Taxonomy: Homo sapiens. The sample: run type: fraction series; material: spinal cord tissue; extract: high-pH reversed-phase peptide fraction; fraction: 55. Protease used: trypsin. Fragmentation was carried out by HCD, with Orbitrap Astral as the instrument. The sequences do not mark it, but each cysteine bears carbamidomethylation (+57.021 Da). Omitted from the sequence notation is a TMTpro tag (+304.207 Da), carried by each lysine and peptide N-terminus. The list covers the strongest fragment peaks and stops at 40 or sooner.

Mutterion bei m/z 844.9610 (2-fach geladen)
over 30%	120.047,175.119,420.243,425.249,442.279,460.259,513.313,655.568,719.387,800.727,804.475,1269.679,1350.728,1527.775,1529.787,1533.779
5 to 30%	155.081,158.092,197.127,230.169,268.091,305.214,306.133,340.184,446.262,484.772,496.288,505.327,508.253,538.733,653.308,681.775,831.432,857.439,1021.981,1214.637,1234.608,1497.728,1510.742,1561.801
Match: DLGELSQEAPGLR, very high
Matched intensity: 46% | Bond coverage: 6 of 12 | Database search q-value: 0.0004 | Protein match: Pleckstrin homology domain-containing family O member 2 (PLEKHO2, Q8TD55) | Location: 463-475 | Observed mass: 1687.907 Da
What each peak is: {"442.279": "y_4", "425.249": "y_4-NH3", "1269.679": "y_12", "513.313": "y_5", "175.119": "y_1", "719.387": "b_4", "420.243": "b_1", "857.439": "y_8", "155.081": "int. PG", "505.327": "a_2", "496.288": "y_5-NH3", "305.214": "intact tag", "158.092": "y_1-NH3"}